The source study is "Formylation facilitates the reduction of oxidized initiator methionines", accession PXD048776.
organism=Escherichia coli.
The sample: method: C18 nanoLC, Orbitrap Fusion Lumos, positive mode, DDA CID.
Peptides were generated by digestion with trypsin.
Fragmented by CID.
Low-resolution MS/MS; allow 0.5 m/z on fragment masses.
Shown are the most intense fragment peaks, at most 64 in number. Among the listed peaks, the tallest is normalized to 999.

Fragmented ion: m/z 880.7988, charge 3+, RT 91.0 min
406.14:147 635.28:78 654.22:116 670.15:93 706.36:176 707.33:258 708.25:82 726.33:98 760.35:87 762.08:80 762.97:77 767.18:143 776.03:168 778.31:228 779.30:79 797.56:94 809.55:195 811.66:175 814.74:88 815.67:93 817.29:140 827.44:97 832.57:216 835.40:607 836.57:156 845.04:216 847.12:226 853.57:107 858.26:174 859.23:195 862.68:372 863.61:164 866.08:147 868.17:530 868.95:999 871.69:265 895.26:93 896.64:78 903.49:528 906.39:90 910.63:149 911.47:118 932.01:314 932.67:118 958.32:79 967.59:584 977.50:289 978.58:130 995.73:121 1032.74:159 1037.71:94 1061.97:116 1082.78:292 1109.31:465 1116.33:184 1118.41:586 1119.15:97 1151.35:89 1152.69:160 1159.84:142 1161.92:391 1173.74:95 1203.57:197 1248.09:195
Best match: SLVVADRNPEAIADVIAAGAETASTAK, probability 99%
Molecular formula: C112H190N32O41 | Source protein: 2-hydroxy-3-oxopropionate reductase (garR, P0ABQ2) | Protein positions: 25-51 | Measured neutral mass: 2639.375 Da | Termini: one end was not made by the enzyme
Ion assignments:
m/z 835.40: y9
m/z 1118.41: b23^2
m/z 967.59: b20^2
m/z 868.17: b17^2
m/z 903.49: b18^2
m/z 1109.31: b23-H2O^2
m/z 1161.92: b24^2
m/z 932.01: b19^2
m/z 1082.78: b22^2
m/z 977.50: y11
m/z 707.33: y7
m/z 778.31: y8
m/z 832.57: b16^2
m/z 845.04: y18^2
m/z 1248.09: b26^2
m/z 776.03: b15^2
m/z 1152.69: b11 or b24-H2O^2
m/z 836.57: y9+i
m/z 406.14: y4
m/z 978.58: y11+i
m/z 726.33: b14^2
m/z 906.39: y10
m/z 760.35: y8-H2O
m/z 708.25: y7+i
m/z 779.30: y8+i
m/z 958.32: b20-H2O^2